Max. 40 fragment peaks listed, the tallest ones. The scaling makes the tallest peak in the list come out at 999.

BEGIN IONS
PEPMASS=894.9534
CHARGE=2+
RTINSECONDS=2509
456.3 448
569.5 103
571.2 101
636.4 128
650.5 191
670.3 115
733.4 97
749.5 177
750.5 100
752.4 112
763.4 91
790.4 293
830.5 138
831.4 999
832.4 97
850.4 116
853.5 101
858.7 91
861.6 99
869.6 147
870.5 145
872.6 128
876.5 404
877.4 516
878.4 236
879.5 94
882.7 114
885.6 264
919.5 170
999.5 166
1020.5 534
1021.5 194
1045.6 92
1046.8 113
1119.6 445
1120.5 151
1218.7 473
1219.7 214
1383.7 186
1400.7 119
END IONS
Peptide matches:
* LEDNVVVTEGGAESLTR (probable, 90%)
Modifications: none | Theoretical neutral mass: 1787.8901 Da | Mass error: +1.2 ppm | Intensity explained: 43% | Bonds covered: 7 of 16 | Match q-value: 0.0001 | Source protein: Xaa-Pro dipeptidase (CHLRE_07g342920v5, A0A2K3DKJ4)
Ions assigned:
- 733.4: y7
- 790.4: y8 +G
- 919.5: y9 +E
- 1020.5: y10 +T
- 1119.6: y11 +V
- 1218.7: y12 +V
- 571.2: b5
- 670.3: b6 +V
- 870.5: b8 +VT
- 999.5: b9 +E
- 1400.7: b14
- 752.4: b7-NH3
- 853.5: b8-NH3
- 1383.7: b14-NH3
- 1021.5: y10 iso1
- 1120.5: y11 iso1
- 1219.7: y12 iso1

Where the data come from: Sample source (organism): Chlamydomonas reinhardtii. Sample details: run type: fraction series; material: whole cells; fraction: 50. Digestion was done with trypsin. The method of fragmentation was CID. Fragment masses are of low resolution, good to about 0.5 m/z.